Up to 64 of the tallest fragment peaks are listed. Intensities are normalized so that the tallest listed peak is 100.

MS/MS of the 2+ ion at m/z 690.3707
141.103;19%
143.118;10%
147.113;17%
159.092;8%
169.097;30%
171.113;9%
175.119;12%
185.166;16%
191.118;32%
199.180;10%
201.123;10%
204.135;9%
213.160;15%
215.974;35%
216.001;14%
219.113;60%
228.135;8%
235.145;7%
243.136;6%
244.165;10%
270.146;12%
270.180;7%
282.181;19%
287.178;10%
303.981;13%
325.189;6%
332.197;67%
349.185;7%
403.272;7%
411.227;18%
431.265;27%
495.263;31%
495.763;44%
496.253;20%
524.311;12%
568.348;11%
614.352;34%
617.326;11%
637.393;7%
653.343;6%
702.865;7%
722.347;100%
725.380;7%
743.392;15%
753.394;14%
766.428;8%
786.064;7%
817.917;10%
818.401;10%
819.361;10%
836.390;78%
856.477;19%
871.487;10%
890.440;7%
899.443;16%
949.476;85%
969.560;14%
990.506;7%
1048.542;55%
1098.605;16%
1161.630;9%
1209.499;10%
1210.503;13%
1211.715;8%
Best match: AFIVLNPEFSSR - high
Modified residues: none
Theoretical neutral mass: 1378.7245 Da
Precursor error: +1.7 ppm
Matched intensity: 49%
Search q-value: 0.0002
Source protein: Acyl-coenzyme A synthetase ACSM1, mitochondrial (ACSM1, Q9BEA2)
Location: 513-524
Taxon: Bos taurus
Neutral mass: 1378.727 Da
Order taken from the database: A1-F2, P7-E8
Labelled peaks:
141.103;19% (none)
143.118;10% (none)
147.113;17% (none)
159.092;8% (none)
169.097;30% (none)
171.113;9% (none)
175.119;12% (y1)
185.166;16% (internal IV-CO)
191.118;32% (a2)
199.180;10% (none)
201.123;10% (none)
204.135;9% (none)
213.160;15% (internal IV)
215.974;35% (none)
216.001;14% (none)
219.113;60% (b2)
228.135;8% (internal LN)
235.145;7% (none)
243.136;6% (none)
244.165;10% (none)
270.146;12% (none)
270.180;7% (none)
282.181;19% (none)
287.178;10% (none)
303.981;13% (none)
325.189;6% (internal LNP)
332.197;67% (b3)
349.185;7% (y3)
403.272;7% (a4)
411.227;18% (none)
431.265;27% (b4)
495.263;31% (none)
495.763;44% (none)
496.253;20% (y4)
524.311;12% (none)
568.348;11% (none)
614.352;34% (none)
617.326;11% (none)
637.393;7% (none)
653.343;6% (none)
702.865;7% (none)
722.347;100% (y6)
725.380;7% (none)
743.392;15% (none)
753.394;14% (none)
766.428;8% (none)
786.064;7% (none)
817.917;10% (none)
818.401;10% (none)
819.361;10% (y7-NH3)
836.390;78% (y7)
856.477;19% (none)
871.487;10% (none)
890.440;7% (none)
899.443;16% (none)
949.476;85% (y8)
969.560;14% (none)
990.506;7% (none)
1048.542;55% (y9)
1098.605;16% (none)
1161.630;9% (y10)
1209.499;10% (none)
1210.503;13% (none)
1211.715;8% (none)

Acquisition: The sample was obtained from Bos taurus. Sample conditions: material: testes parenchyma. Protein cleavage by trypsin. Instrument = Q Exactive; fragmentation = HCD.